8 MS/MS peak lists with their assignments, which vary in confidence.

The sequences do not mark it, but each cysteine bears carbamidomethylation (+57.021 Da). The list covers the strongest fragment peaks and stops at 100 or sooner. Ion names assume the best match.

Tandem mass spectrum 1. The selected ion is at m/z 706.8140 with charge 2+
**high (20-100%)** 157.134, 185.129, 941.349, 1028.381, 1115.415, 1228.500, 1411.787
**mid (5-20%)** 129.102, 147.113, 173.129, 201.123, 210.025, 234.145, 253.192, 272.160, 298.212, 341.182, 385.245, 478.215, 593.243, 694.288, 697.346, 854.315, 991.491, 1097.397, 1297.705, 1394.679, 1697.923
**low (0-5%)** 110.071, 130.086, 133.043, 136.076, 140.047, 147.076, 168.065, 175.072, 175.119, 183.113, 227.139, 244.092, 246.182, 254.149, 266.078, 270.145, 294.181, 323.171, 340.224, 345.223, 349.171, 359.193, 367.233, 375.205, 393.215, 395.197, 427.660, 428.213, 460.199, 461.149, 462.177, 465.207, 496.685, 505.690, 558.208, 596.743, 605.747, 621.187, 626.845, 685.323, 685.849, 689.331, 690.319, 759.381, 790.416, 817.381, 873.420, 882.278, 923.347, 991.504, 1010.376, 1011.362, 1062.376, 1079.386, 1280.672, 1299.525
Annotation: 147.113 [y1 +K] | 1228.500 [y10] | 1299.525 [y11 +A] | 185.129 [b2 +IA] | 129.102 [y1-H2O] | 130.086 [y1-NH3] | 605.747 [y10-H2O^2] | 157.134 [a2] | 133.043 [imm(C(cam))]
Match: IAQVMM(ox)TCGEEK - 0.50; alternatively IAQVM(ox)MTCGEEK - 0.40
Same sequence; the site is what is uncertain.
From protein: Splicing factor 3B subunit 1 (NEMVEDRAFT_v1g241911, A7S041)

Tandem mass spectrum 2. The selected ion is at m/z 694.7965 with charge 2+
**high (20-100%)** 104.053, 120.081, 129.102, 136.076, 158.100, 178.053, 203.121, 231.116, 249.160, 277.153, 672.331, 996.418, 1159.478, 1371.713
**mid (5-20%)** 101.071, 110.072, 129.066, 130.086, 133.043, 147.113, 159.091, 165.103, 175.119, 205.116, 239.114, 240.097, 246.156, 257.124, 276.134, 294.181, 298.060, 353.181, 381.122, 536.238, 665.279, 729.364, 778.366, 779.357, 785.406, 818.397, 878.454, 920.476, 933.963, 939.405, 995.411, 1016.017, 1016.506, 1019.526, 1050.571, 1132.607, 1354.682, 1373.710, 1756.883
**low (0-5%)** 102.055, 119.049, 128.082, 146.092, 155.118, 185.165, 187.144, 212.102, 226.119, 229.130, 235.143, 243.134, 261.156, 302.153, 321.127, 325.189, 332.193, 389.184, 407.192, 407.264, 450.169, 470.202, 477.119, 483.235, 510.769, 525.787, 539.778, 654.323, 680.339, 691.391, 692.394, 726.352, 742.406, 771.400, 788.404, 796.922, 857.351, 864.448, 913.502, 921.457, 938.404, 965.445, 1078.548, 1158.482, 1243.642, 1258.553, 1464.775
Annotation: 147.113 [y1 +K] | 407.192 [y3 +EM] | 536.238 [y4 +E] | 665.279 [y5 +E] | 778.366 [y6 +L] | 938.404 [y7 +C] | 995.411 [y8 +G] | 1158.482 [y9 +Y] | 231.116 [b2 +MV] | 129.102 [y1-H2O] | 130.086 [y1-NH3] | 389.184 [y3-H2O] | 203.121 [a2] | 381.122 [YGC internal] | 102.055 [imm(E)] | 104.053 [imm(M)] | 133.043 [imm(C(cam))] | 136.076 [imm(Y)]
Match: MVYGCLEEEMK - 0.99
Mass error: -2.7 ppm
From protein: BolA-like protein 2 (NEMVEDRAFT_v1g237640, A7T105)

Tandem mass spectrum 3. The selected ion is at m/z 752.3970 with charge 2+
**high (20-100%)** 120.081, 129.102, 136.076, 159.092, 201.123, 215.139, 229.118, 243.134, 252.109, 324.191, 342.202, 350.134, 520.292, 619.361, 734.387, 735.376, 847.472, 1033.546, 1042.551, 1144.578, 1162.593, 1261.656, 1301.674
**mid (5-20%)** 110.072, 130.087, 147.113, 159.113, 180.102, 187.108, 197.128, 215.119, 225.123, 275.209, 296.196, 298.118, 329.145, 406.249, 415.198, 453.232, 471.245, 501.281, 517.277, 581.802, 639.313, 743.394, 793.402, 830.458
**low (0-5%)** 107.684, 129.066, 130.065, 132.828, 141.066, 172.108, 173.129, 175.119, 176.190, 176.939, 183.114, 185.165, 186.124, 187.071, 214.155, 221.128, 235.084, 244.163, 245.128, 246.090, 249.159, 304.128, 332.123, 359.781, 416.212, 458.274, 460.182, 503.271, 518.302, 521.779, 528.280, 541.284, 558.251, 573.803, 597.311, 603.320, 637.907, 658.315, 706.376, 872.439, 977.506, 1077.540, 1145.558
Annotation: 147.113 [y1 +K] | 275.209 [y2 +K] | 406.249 [y3 +M] | 520.292 [y4 +N] | 619.361 [y5 +V] | 734.387 [y6 +D] | 847.472 [y7 +I] | 1033.546 [y8 +W] | 517.277 [y8^2] | 1162.593 [y9 +E] | 581.802 [y9^2] | 1261.656 [y10 +V] | 243.134 [b2 +EL] | 342.202 [b3 +V] | 471.245 [b4 +E] | 129.102 [y1-H2O] | 130.087 [y1-NH3] | 1144.578 [y9-H2O] | 1145.558 [y9-NH3] | 225.123 [b2-H2O] | 324.191 [b3-H2O] | 453.232 [b4-H2O] | 639.313 [b5-H2O] | 215.139 [a2] | 743.394 [precursor-H2O^2] | 201.123 [VE-CO internal] | 229.118 [VE internal] | 246.090 [NM internal] | 329.145 [DVN internal] | 415.198 [VEW internal] | 528.280 [LVEW internal] | 159.092 [imm(W)]
Match: ELVEWIDVNMKK - 0.99
Mass error: -0.6 ppm
From protein: Reticulocalbin-3 (NEMVEDRAFT_v1g138173, A7SYP9)

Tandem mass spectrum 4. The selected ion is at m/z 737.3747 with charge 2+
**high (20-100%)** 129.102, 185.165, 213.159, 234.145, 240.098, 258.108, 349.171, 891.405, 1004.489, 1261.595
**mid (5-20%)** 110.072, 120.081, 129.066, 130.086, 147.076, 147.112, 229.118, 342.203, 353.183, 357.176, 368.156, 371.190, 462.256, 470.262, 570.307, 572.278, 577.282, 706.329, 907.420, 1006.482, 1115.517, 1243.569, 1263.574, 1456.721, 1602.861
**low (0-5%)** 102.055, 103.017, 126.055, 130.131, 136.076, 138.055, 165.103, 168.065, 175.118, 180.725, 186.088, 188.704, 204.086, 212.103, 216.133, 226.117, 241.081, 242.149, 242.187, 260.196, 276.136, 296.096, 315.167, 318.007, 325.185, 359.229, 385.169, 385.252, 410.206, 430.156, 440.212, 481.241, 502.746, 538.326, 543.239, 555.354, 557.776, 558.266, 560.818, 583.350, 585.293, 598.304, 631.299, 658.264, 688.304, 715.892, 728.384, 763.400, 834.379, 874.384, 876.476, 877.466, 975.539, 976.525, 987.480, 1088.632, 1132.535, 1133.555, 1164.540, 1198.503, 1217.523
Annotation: 147.112 [y1 +K] | 234.145 [y2 +S] | 349.171 [y3 +D] | 462.256 [y4 +I] | 577.282 [y5 +D] | 706.329 [y6 +E] | 834.379 [y7 +Q] | 891.405 [y8 +G] | 1004.489 [y9 +L] | 502.746 [y9^2] | 1261.595 [y11 +EQ] | 631.299 [y11^2] | 213.159 [b2 +IV] | 342.203 [b3 +E] | 470.262 [b4 +Q] | 583.350 [b5 +L] | 129.102 [y1-H2O] | 130.086 [y1-NH3] | 216.133 [y2-H2O] | 874.384 [y8-NH3] | 1115.517 [y10-NH3] | 557.776 [y10-H2O^2] | 558.266 [y10-NH3^2] | 1243.569 [y11-H2O] | 185.165 [a2] | 555.354 [a5] | 186.088 [GQ internal] | 229.118 [VE internal] | 240.098 [EQ-H2O internal] | 242.149 [QL internal] | 258.108 [EQ internal] | 353.183 [EQL-H2O internal] | 357.176 [VEQ internal] | 371.190 [EQL internal] | 430.156 [GQED internal] | 102.055 [imm(E)]
Match: IVEQLGQEDIDSK - 0.99
Mass error: -0.7 ppm
From protein: uridine/cytidine kinase (NEMVEDRAFT_v1g149979, A7T8B4)

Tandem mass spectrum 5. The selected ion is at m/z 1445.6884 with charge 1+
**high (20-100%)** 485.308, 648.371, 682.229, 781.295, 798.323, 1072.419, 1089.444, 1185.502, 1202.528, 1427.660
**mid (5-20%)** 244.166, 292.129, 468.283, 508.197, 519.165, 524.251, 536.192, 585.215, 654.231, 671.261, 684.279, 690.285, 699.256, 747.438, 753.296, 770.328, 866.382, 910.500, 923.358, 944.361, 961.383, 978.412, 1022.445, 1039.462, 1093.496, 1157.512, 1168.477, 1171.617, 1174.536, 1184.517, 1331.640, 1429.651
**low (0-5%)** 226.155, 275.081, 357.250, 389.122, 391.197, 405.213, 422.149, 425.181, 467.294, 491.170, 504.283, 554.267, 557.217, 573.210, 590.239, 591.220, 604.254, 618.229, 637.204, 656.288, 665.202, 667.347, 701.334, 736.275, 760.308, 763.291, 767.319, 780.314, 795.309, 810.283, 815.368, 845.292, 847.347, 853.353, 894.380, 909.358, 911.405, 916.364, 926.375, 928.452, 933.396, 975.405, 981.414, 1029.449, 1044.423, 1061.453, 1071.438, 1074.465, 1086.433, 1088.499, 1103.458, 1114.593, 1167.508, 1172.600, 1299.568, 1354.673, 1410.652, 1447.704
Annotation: 244.166 [y2 +PK] | 357.250 [y3 +L] | 485.308 [y4 +Q] | 648.371 [y5 +Y] | 747.438 [y6 +V] | 910.500 [y7 +Y] | 1114.593 [y9 +GF] | 1171.617 [y10 +G] | 1331.640 [y11 +C] | 275.081 [b2 +NC] | 389.122 [b4 +GG] | 536.192 [b5 +F] | 699.256 [b6 +Y] | 798.323 [b7 +V] | 961.383 [b8 +Y] | 1089.444 [b9 +Q] | 1202.528 [b10 +L] | 226.155 [y2-H2O] | 467.294 [y4-H2O] | 682.229 [b6-NH3] | 780.314 [b7-H2O] | 781.295 [b7-NH3] | 944.361 [b8-NH3] | 1071.438 [b9-H2O] | 1072.419 [b9-NH3] | 1184.517 [b10-H2O] | 1185.502 [b10-NH3] | 508.197 [a5] | 671.261 [a6] | 770.328 [a7] | 933.396 [a8] | 1061.453 [a9] | 1174.536 [a10] | 292.129 [YQ internal] | 391.197 [VYQ internal] | 405.213 [YQL internal] | 422.149 [CGGF internal] | 425.181 [GGFY internal] | 504.283 [VYQL internal]
Match: NCGGFYVYQLPK - 0.99
Mass error: +0.1 ppm

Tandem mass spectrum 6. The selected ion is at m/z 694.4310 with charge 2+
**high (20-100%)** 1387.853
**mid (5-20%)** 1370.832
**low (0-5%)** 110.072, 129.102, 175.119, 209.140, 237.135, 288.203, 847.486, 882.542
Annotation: 175.119 [y1 +R] | 288.203 [y2 +L] | 882.542 [y8] | 237.135 [b2 +HV] | 209.140 [a2] | 1387.853 [precursor] | 110.072 [imm(H)]
Match: HVLRPSLLPSLR - 0.90
Mass error: +1.1 ppm
From protein: Carbonic anhydrase (NEMVEDRAFT_v1g186479, A7S717)

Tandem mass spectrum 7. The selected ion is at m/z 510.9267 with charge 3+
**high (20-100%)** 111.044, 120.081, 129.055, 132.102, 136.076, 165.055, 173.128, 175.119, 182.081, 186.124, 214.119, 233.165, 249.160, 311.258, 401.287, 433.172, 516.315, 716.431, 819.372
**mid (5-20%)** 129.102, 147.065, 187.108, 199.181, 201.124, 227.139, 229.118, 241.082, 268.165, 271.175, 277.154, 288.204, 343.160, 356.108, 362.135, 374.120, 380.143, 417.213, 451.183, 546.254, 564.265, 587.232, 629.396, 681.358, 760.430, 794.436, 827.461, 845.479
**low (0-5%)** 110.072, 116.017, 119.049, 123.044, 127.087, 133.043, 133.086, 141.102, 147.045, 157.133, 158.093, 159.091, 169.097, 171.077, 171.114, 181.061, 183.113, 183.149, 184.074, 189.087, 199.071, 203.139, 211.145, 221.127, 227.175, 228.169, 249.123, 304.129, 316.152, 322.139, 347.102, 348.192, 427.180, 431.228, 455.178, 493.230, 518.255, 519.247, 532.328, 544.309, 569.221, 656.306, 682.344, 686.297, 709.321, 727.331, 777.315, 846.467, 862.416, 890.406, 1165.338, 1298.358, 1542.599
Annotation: 175.119 [y1 +R] | 288.204 [y2 +L] | 401.287 [y3 +I] | 516.315 [y4 +D] | 629.396 [y5 +L] | 716.431 [y6 +S] | 845.479 [y7 +E] | 214.119 [b2 +NV] | 343.160 [b3 +E] | 587.232 [b5 +ED] | 686.297 [b6 +V] | 158.093 [y1-NH3] | 271.175 [y2-NH3] | 827.461 [y7-H2O] | 455.178 [b4-NH3] | 569.221 [b5-H2O] | 186.124 [a2] | 316.152 [VES internal] | 356.108 [EED-H2O internal] | 374.120 [EED internal]
Match: NVEEDVESLDILR - 0.99
Mass error: +0.6 ppm
From protein: Calx-beta domain-containing protein (NEMVEDRAFT_v1g246781, A7SQL7)

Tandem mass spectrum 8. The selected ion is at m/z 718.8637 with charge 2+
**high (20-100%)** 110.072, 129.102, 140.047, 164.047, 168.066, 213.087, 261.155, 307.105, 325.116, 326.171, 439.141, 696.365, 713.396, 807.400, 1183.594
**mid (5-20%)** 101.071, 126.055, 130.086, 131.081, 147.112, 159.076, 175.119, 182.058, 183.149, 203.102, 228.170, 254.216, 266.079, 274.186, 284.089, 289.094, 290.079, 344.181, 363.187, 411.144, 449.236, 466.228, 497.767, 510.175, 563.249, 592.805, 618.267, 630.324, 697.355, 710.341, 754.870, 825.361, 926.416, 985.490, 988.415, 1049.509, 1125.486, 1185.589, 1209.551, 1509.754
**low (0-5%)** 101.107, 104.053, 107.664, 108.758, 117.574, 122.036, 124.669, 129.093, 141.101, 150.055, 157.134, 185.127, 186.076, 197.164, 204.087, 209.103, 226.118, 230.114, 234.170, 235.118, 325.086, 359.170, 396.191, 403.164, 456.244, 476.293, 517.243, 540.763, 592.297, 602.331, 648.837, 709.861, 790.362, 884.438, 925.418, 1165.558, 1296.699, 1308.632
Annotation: 147.112 [y1 +K] | 261.155 [y2 +N] | 449.236 [y4 +ST] | 710.341 [y6 +FN] | 807.400 [y7 +P] | 1049.509 [y9 +EI] | 1209.551 [y10 +C] | 1308.632 [y11 +V] | 228.170 [b2 +KV] | 517.243 [b4 +CE] | 630.324 [b5 +I] | 129.102 [y1-H2O] | 130.086 [y1-NH3] | 790.362 [y7-NH3] | 101.107 [a1] | 602.331 [a5] | 709.861 [precursor-H2O^2]
Match: KVCEIPFNSTNK - 0.99
Mass error: -0.1 ppm
From protein: Sodium/potassium-transporting ATPase subunit alpha (NEMVEDRAFT_v1g186331, A7S6M1)

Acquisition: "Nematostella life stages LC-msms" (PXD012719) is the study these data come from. The sample was prepared from Nematostella vectensis. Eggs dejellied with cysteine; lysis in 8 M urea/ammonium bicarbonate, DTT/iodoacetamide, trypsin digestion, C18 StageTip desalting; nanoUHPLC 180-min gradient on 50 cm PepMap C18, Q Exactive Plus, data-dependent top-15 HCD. The digest was prepared with trypsin. Note that fragments of known charge are reported as if singly charged.